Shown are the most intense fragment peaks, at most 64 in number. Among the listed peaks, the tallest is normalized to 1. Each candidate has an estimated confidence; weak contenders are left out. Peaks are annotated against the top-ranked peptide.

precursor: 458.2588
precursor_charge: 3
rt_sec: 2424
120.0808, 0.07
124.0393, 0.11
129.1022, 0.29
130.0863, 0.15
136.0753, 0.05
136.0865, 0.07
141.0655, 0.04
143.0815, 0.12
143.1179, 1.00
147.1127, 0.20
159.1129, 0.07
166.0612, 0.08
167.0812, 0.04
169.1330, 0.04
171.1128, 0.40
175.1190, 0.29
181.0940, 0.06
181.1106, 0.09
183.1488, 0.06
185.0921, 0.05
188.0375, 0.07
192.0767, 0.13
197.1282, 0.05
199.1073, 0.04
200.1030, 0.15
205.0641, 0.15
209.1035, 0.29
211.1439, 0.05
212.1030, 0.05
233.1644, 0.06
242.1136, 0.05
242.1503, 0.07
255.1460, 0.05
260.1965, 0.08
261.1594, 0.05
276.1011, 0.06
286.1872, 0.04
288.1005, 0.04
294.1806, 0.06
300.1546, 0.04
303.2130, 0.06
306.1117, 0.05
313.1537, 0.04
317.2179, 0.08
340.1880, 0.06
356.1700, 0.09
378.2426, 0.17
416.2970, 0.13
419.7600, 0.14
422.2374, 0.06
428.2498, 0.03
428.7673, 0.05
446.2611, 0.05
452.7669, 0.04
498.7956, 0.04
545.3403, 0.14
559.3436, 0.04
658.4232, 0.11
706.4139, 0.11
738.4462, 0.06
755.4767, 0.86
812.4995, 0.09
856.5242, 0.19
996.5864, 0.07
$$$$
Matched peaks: [(143.0815, "AA internal"), (143.1179, "a2"), (171.1128, "b2"), (175.1190, "y1"), (183.1488, "PL-CO internal"), (199.1073, "TP internal"), (200.1030, "AAG internal"), (205.0641, "GM(ox) internal"), (211.1439, "PL internal"), (242.1503, "b3"), (276.1011, "AGM(ox) internal"), (286.1872, "y2-NH3"), (288.1005, "GM(ox)T-H2O internal"), (303.2130, "y2"), (306.1117, "GM(ox)T internal"), (340.1880, "PLE internal"), (378.2426, "y6++"), (416.2970, "y3"), (419.7600, "y7-H2O++"), (428.7673, "y7++"), (545.3403, "y4"), (658.4232, "y5"), (738.4462, "y6-NH3"), (755.4767, "y6"), (856.5242, "y7"), (996.5864, "y9-CH4SO")]
Candidate sequences: {"AVAAGM(ox)TPLELKR": "very strong, 99%"}
Modified residues: oxidation on M6 | Formula: C59H105N17O18S | Precursor mass error: +0.1 ppm | Matched intensity: 60% | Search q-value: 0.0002 | Neutral mass: 1371.755 Da | Order not shown by the fragments: A1-V2, A4-M6

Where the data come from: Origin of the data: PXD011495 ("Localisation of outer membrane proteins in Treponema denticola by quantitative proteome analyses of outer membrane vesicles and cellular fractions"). Organism of origin: Treponema denticola ATCC 35405. The protease used was trypsin. Acquisition was done on Q Exactive.